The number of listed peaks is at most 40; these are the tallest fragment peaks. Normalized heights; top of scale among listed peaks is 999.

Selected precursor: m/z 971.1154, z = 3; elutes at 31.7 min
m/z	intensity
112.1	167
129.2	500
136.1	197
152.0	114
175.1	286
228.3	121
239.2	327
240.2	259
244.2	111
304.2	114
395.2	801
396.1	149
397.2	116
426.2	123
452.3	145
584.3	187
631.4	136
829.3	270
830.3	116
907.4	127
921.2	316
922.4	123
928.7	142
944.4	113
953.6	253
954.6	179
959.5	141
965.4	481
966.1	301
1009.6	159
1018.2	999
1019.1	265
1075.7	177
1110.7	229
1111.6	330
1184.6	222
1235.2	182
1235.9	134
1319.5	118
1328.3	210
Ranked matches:
1. QKGETFADGHGQLLNTNRDW(+3.99)EDGYR [35%]
Identified fragments: y1 at 175.1, y3 at 395.2, y6 at 829.3, y7 at 944.4, y15^2 at 921.2, y17^2 at 1018.2, y18^2 at 1075.7, y20^2 at 1184.6, y21^2 at 1235.2, y23^2 at 1328.3, y24^3 at 928.7, b2^2 at 129.2, b2-H2O at 239.2, b4-NH3 at 426.2, precursor-H2O^3 at 965.4, immonium Y at 136.1, y3 M+1 at 396.1, y6 M+1 at 830.3

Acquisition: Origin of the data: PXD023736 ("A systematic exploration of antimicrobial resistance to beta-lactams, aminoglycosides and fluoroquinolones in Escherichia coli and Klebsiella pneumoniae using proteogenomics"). The biological source of the sample is Escherichia coli. Overnight Mueller-Hinton II broth cultures pelleted; lysis in deoxycholate buffer with heat and sonication, reduction, alkylation, acetone precipitation, trypsin digestion; nano-LC C18 90-min gradient, Orbitrap Fusion Lumos DDA, HCD with ion trap MS/MS. Experimental condition: material: cell pellet; medium: Mueller-Hinton II broth; time: overnight culture. The peptides result from digestion with trypsin. Acquired on Orbitrap Fusion Lumos with HCD. Fragment masses are of low resolution, good to about 0.5 m/z.